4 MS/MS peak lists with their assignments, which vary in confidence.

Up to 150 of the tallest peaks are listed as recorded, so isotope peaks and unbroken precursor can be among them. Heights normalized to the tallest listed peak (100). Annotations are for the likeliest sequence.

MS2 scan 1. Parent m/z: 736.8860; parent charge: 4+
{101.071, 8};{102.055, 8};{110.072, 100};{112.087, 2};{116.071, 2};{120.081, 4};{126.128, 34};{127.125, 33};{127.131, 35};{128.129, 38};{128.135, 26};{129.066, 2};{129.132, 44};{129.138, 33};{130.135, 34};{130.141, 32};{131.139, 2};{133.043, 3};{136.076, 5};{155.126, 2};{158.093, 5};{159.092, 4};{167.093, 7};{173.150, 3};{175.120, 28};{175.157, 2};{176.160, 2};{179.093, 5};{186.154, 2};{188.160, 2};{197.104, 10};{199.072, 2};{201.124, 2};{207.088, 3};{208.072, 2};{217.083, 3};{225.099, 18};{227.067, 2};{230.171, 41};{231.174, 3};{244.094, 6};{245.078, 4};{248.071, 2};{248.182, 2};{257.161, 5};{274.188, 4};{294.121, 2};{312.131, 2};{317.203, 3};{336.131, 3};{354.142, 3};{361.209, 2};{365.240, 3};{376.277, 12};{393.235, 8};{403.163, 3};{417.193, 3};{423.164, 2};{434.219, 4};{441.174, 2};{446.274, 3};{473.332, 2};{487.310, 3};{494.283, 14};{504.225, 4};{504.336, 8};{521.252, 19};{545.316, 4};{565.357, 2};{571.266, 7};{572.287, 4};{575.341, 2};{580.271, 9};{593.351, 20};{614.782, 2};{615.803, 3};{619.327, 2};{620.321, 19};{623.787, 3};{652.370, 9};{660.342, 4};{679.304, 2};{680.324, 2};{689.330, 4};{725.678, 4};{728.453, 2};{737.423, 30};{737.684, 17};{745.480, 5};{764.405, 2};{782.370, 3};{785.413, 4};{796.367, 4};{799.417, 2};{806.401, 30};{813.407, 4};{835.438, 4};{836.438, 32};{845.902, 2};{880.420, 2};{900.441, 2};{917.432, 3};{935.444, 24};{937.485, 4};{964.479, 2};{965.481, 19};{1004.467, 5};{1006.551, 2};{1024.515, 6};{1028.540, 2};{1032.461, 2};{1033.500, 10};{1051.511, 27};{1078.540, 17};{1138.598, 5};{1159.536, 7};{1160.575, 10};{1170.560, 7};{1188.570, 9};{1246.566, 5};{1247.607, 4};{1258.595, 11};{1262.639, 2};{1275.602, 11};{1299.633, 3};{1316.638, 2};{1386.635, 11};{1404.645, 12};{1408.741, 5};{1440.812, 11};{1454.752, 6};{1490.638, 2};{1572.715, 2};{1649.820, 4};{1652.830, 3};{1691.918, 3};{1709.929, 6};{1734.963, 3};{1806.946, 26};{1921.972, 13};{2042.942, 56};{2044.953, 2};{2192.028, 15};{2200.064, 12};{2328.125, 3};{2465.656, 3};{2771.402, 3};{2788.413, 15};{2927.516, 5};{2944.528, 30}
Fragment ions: 101.071 -> imm Q, 102.055 -> imm E, 112.087 -> imm R-17, 120.081 -> imm F, 126.128 -> tag reporter, 127.125 -> tag reporter, 127.131 -> tag reporter, 128.129 -> tag reporter, 128.135 -> tag reporter, 129.132 -> tag reporter, 129.138 -> tag reporter, 130.135 -> tag reporter, 130.141 -> tag reporter, 131.139 -> tag reporter, 136.076 -> imm Y, 230.171 -> intact tag, 231.174 -> intact tag iso1, 317.203 -> b1, 376.277 -> y1, 487.310 -> y2-17, 504.336 -> y2, 545.316 -> b3, 660.342 -> b4, 728.453 -> y4-17, 745.480 -> y4, 799.417 -> b5-17, 1006.551 -> y6-17, 1078.540 -> b7, 1138.598 -> y7, 1316.638 -> b9-18, 1691.918 -> b10, 1806.946 -> b11, 1921.972 -> b12, 2200.064 -> b14, 2328.125 -> b15, 2944.528 -> p
Top candidate: [+229.1629]-SVEDRFDQQK[+229.1629]N[+0.9840]DYDQLQK[+229.1629] (85%)

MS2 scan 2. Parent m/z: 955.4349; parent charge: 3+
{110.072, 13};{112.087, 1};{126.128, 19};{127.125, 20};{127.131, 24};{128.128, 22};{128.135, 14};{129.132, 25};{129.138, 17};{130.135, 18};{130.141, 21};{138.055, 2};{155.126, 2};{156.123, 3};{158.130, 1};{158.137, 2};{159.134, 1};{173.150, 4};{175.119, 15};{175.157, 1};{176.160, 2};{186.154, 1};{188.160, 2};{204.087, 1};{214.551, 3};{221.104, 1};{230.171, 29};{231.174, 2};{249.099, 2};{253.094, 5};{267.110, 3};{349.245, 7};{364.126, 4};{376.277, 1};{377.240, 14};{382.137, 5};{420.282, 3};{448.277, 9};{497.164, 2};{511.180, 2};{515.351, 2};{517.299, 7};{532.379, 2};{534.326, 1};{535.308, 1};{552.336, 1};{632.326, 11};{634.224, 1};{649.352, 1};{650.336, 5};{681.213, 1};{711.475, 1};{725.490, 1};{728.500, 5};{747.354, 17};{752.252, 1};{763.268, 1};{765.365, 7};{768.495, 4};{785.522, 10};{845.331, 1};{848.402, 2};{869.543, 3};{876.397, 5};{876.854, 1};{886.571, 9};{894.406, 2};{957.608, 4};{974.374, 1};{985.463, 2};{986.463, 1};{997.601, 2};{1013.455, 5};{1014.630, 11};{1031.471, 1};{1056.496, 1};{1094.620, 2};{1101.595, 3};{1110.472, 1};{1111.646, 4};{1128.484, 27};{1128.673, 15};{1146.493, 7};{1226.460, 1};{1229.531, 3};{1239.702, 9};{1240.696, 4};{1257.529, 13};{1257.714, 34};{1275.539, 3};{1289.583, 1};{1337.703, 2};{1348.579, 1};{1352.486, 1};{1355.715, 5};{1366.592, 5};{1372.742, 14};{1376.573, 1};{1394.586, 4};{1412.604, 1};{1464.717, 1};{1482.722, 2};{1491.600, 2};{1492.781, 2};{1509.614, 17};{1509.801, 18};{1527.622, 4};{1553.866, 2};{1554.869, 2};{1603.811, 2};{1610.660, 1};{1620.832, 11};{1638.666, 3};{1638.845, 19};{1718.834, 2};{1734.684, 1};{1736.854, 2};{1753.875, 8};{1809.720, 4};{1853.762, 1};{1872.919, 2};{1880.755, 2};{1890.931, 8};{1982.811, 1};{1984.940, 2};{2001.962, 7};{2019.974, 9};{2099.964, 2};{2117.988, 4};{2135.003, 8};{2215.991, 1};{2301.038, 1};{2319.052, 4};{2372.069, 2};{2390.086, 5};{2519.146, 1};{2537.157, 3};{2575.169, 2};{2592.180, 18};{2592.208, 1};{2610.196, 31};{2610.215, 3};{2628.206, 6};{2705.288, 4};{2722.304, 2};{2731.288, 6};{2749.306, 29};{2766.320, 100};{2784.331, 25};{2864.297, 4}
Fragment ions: no ion series assigned
Top candidate: no reliable match

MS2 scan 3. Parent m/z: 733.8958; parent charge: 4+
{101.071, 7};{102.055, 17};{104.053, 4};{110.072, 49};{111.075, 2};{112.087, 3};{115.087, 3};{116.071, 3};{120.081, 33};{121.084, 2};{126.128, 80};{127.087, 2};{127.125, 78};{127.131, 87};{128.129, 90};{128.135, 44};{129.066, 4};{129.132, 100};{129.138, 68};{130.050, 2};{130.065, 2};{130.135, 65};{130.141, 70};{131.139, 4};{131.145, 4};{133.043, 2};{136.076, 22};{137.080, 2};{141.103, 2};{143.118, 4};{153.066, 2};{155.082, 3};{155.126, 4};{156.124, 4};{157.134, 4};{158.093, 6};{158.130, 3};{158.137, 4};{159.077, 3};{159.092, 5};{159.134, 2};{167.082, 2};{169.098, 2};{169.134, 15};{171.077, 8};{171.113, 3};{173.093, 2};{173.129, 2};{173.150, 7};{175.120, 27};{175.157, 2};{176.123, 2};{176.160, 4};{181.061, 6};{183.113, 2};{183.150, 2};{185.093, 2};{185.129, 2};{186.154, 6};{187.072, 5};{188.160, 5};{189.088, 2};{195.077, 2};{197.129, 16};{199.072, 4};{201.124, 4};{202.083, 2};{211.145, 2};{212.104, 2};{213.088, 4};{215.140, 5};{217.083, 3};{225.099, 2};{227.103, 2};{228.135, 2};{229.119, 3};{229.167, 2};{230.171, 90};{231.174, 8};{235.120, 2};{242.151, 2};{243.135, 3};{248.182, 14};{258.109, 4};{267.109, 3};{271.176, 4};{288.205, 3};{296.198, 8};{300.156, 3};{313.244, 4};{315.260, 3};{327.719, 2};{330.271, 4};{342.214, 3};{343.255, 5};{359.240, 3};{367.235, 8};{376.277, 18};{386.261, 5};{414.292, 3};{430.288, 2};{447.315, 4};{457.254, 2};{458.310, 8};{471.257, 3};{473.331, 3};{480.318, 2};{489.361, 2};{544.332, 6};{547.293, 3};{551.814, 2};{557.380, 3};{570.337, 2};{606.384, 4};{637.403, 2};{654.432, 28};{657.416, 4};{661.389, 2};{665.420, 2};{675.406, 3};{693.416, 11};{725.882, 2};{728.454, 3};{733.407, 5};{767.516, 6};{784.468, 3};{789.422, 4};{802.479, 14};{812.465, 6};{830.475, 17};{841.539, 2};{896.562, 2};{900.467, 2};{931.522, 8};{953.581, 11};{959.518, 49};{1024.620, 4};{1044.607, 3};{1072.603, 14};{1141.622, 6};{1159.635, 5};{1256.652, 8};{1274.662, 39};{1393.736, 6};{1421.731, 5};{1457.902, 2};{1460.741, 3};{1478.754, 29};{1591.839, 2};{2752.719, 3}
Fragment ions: 101.071 -> internal AG-28, 102.055 -> imm E, 110.072 -> imm H, 111.075 -> imm H iso1, 112.087 -> imm R-17, 120.081 -> imm F, 121.084 -> imm F iso1, 126.128 -> tag reporter, 127.125 -> tag reporter, 127.131 -> tag reporter, 128.129 -> tag reporter, 128.135 -> tag reporter, 129.066 -> internal AG, 129.132 -> tag reporter, 129.138 -> tag reporter, 130.135 -> tag reporter, 130.141 -> tag reporter, 131.139 -> tag reporter, 131.145 -> tag reporter, 143.118 -> internal GL-28, 155.082 -> internal TA-18, 157.134 -> internal AI-28, 158.093 -> y1-17, 159.077 -> internal GE-28, 169.134 -> internal PV-28, 171.077 -> internal ST-18, 171.113 -> internal GL, 173.093 -> internal TA, 173.129 -> internal LS-28, 175.120 -> y1, 176.123 -> y1 iso1, 183.113 -> internal LS-18, 183.150 -> internal IP-28, 185.129 -> internal AI, 187.072 -> internal GE, 189.088 -> internal ST, 197.129 -> internal PV, 199.072 -> internal ES-18, 201.124 -> internal LS, 211.145 -> internal IP, 215.140 -> internal EL-28, 217.083 -> internal ES, 225.099 -> internal SH, 230.171 -> intact tag, 231.174 -> intact tag iso1, 243.135 -> internal EL, 258.109 -> internal AGE, 267.109 -> internal HE, 271.176 -> y2-17, 288.205 -> y2, 296.198 -> internal PVV, 300.156 -> internal GLE, 327.719 -> y6^2+, 330.271 -> a1, 342.214 -> y3-17, 359.240 -> y3, 367.235 -> internal PVVA, 458.310 -> y4, 471.257 -> b6-18^2+, 480.318 -> internal PVVAI, 557.380 -> y5, 606.384 -> b3, 637.403 -> y6-17, 654.432 -> y6, 665.420 -> a4, 675.406 -> b4-18, 693.416 -> b4, 767.516 -> y7, 802.479 -> a5, 812.465 -> b5-18, 830.475 -> b5, 896.562 -> y8, 931.522 -> a6, 953.581 -> y9, 959.518 -> b6, 1024.620 -> y10, 1044.607 -> a7, 1072.603 -> b7, 1141.622 -> b8-18, 1159.635 -> b8, 1256.652 -> b9-18, 1274.662 -> b9, 1393.736 -> a10, 1421.731 -> b10, 1460.741 -> b11-18, 1478.754 -> b11, 1591.839 -> b12
Top candidate: K[+229.1629]TFSHELSDFGLESTAGEIPVVAIR (95%) or [+229.1629]-KTFSHELSDFGLESTAGEIPVVAIR (5%)
These differ only in where the modification sits.

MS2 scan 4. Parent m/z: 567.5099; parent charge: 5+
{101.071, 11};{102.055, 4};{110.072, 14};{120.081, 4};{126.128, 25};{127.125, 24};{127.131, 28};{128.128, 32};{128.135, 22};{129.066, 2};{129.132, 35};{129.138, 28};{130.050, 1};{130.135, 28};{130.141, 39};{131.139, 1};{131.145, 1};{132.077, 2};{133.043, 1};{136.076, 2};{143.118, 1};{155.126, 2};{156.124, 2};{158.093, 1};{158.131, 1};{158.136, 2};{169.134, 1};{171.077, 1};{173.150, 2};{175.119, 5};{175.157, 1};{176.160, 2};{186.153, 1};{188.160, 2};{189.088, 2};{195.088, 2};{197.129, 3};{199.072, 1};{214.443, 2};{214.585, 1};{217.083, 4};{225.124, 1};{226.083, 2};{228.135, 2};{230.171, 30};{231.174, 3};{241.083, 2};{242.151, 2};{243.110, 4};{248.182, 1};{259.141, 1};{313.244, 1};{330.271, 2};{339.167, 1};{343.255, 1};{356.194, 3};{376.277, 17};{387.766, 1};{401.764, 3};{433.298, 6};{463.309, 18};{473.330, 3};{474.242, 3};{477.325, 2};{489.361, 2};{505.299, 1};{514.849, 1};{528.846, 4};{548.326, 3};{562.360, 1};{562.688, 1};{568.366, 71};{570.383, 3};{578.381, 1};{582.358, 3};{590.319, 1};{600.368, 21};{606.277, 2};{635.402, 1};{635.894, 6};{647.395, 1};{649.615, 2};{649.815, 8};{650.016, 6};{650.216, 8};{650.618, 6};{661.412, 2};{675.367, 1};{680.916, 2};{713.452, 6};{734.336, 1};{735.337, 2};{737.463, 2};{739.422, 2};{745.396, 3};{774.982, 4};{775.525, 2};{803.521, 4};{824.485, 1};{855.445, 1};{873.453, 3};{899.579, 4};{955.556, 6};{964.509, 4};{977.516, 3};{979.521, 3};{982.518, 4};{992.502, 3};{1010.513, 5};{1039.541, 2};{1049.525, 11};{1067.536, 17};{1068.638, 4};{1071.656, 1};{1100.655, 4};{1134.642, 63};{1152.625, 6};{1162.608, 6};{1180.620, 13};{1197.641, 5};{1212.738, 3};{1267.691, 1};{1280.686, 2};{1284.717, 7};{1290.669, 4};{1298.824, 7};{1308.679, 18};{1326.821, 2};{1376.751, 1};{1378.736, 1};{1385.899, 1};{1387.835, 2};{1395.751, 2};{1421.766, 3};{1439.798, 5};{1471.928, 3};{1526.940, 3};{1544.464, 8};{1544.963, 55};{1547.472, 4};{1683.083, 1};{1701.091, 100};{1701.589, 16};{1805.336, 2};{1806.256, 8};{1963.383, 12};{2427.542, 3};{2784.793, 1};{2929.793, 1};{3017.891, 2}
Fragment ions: 101.071 -> imm Q, 102.055 -> a1, 110.072 -> imm H, 126.128 -> tag reporter, 127.125 -> tag reporter, 127.131 -> tag reporter, 128.128 -> tag reporter, 128.135 -> tag reporter, 129.132 -> tag reporter, 129.138 -> tag reporter, 130.135 -> tag reporter, 130.141 -> tag reporter, 131.139 -> tag reporter, 131.145 -> tag reporter, 230.171 -> intact tag, 231.174 -> intact tag iso1, 241.083 -> b2-18, 356.194 -> internal INQ, 376.277 -> y1, 463.309 -> y2, 582.358 -> y3-18, 600.368 -> y3, 713.452 -> y4, 745.396 -> b4, 824.485 -> y5-17, 855.445 -> b5-18, 873.453 -> b5, 955.556 -> y6, 982.518 -> a6, 992.502 -> b6-18, 1010.513 -> b6, 1039.541 -> a7, 1049.525 -> b7-18, 1067.536 -> b7, 1068.638 -> y7, 1152.625 -> a8, 1162.608 -> b8-18, 1180.620 -> b8, 1267.691 -> y9-17, 1280.686 -> a9, 1284.717 -> y9, 1290.669 -> b9-18, 1308.679 -> b9, 1395.751 -> y10-17, 1421.766 -> b10
Top candidate: EEK[+229.1629]EQHGLQLQSEINQLHSK[+229.1629] (99%)

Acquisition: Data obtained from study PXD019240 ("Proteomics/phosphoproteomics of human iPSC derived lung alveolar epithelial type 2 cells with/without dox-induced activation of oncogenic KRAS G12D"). The sample was prepared from Homo sapiens. Digestion: trypsin. Acquired on Q Exactive HF-X. Charge deconvolution was applied to those fragments whose charge was readable.